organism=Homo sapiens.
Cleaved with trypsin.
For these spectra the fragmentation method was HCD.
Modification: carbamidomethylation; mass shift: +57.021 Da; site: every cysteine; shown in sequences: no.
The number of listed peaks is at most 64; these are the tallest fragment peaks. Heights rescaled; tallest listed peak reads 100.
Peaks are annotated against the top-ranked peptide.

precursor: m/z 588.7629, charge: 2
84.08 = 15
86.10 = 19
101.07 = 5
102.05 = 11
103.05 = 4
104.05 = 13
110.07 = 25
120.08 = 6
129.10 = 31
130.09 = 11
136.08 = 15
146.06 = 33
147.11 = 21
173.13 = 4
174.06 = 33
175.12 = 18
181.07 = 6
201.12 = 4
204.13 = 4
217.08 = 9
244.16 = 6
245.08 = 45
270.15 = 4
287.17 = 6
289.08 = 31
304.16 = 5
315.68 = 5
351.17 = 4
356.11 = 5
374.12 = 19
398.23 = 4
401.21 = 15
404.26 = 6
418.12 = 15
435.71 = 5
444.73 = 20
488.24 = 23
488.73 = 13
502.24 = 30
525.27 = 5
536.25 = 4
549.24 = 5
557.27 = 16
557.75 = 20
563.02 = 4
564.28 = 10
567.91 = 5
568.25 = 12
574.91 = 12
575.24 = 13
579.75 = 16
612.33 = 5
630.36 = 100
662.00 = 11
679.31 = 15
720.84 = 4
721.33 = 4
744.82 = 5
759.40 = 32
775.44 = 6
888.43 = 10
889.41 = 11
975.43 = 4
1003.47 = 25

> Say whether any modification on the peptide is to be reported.
Yes, acetylation on the N-terminus.

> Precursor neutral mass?
It comes to 1175.511 Da, via (m/z − 1.00728) × 2.

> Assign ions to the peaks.
147.11 -> y1 | 404.26 -> y3 | 630.36 -> y5 | 315.68 -> y5++ | 759.40 -> y6 | 888.43 -> y7 | 444.73 -> y7++ | 1003.47 -> y8 | 502.24 -> y8++ | 174.06 -> b1 | 289.08 -> b2 | 418.12 -> b3 | 129.10 -> y1-H2O | 130.09 -> y1-NH3 | 435.71 -> y7-H2O++ | 146.06 -> a1 | 579.75 -> prec-H2O++ | 217.08 -> int(DE-CO) | 245.08 -> int(DE) | 356.11 -> int(DEE-H2O) | 374.12 -> int(DEE) | 84.08 -> imm. K-NH3 | 102.05 -> imm. E | 104.05 -> imm. M

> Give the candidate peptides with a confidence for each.
[+42.0106]-MDEEPERTK 0.99

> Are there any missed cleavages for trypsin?
The sequence shows 1: after R7.

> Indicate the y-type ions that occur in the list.
y1, y3, y5, y6, y7 and y8.